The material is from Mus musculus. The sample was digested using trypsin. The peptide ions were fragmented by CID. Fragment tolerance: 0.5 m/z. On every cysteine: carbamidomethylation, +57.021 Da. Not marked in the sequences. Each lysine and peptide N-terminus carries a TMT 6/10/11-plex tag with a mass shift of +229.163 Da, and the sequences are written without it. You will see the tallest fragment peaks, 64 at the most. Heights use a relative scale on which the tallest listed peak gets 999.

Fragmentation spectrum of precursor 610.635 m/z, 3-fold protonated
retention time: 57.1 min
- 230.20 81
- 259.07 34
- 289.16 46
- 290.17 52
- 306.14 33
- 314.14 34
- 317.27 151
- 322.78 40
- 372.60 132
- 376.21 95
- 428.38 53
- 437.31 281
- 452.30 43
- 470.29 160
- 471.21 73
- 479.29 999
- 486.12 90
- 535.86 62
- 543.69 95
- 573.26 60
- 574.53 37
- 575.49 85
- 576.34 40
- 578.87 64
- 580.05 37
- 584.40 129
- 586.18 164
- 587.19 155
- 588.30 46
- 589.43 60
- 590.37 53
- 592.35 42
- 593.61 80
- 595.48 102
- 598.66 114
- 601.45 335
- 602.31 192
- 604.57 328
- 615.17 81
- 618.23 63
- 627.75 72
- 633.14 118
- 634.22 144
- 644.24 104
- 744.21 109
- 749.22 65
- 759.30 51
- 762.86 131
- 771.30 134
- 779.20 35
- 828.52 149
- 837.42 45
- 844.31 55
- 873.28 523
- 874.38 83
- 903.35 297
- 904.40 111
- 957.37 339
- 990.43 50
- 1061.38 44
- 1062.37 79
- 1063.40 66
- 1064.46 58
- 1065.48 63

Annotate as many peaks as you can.
y2 +MR = 306.14, y5 +PQL = 644.24, y5++ = 322.78, y6 +D = 759.30, y8 +PT = 957.37, y8++ = 479.29, y9++ +E = 543.69, b3 +GAQ = 486.12, b4 +E = 615.17, b5 +E = 744.21, b5++ = 372.60, b6 +E = 873.28, b6++ = 437.31, b12++ = 762.86, b13++ +M = 828.52, y8-H2O++ = 470.29, b10-H2O++ = 633.14, a1 = 259.07, precursor-H2O+++ = 604.57, b6 isotope = 874.38

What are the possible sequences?
- GAQEEEPTDPQLMR (prob. 99%)

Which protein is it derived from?
Pre-B-cell leukemia transcription factor 1 (Pbx1, P41778), residues 94 to 107.

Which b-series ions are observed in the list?
b3, b4, b5, b6, b12 and b13.